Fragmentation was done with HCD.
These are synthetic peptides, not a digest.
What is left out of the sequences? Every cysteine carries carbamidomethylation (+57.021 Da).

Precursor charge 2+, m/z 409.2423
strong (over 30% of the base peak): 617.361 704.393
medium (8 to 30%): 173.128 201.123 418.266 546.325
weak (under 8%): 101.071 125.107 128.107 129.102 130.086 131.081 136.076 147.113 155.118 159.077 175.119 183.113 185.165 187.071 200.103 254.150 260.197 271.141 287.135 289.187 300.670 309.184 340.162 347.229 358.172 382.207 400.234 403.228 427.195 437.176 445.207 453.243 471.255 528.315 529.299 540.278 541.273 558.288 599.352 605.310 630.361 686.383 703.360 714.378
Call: LSAQASLK
Match probability: 99%
Modifications: none | Chemical formula: C35H64N10O12 | Calculated mass: 816.4705 Da | Intensity explained: 90% | Cleavages seen: 7 of 7 | Measured neutral mass: 816.470 Da
Ions assigned: y7 = 704.393; y6 = 617.361; a2 = 173.128; b2 = 201.123; y4 = 418.266; y5 = 546.325; y3 = 347.229; b2-H2O = 183.113; y7-H2O = 686.383; y5-NH3 = 529.299; y1 = 147.113; b3-H2O = 254.150; int. AQ = 200.103; int. SAQA = 358.172; y2 = 260.197; b6-H2O = 540.278; y1-H2O = 129.102; int. SA = 159.077; int. SAQ = 287.135; y1-NH3 = 130.086; y5-H2O = 528.315; b5-H2O = 453.243; precursor-H2O^2 = 400.234; b5 = 471.255; y6^2 = 309.184; int. AQA = 271.141; y6-H2O = 599.352; b6 = 558.288; b4-H2O = 382.207; y6-NH3^2 = 300.670; int. SA-CO = 131.081; Q immonium = 101.071